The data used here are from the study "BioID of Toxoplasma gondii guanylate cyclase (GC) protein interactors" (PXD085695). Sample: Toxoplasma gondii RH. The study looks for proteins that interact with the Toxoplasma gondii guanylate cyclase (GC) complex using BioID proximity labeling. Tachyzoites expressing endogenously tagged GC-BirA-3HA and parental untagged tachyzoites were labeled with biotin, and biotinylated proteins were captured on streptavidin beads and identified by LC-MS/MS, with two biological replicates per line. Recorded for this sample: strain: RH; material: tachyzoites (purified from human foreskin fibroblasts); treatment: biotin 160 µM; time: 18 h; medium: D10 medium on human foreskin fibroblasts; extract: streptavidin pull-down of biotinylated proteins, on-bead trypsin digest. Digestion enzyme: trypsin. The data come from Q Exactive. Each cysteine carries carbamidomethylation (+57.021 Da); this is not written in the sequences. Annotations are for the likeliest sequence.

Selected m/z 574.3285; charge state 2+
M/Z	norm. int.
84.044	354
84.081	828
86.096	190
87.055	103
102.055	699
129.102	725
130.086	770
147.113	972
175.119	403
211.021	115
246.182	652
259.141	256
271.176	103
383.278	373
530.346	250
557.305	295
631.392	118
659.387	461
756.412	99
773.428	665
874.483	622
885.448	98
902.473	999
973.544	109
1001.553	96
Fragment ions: 147.113 y1+ +K, 246.182 y2+ +V, 383.278 b3+ +RLI, 530.346 b4+ +F, 659.387 b5+ +E, 773.428 b6+ +N, 902.473 b7+ +E, 1001.553 b8+ +V, 129.102 y1-H2O+, 130.086 y1-NH3+, 973.544 y8-H2O+, 756.412 b6-NH3+, 885.448 b7-NH3+, 631.392 a5+, 874.483 a7+, 84.044 imm E-H2O, 84.081 imm K-NH3, 86.096 imm L/I, 87.055 imm N, 102.055 imm E
Proposed peptide: RLIFENEVK, very high
Modified residues: none | Elemental formula: C52H86N14O15 | Calculated monoisotopic mass: 1146.6397 Da | Backbone bonds with an ion: 6 of 8 | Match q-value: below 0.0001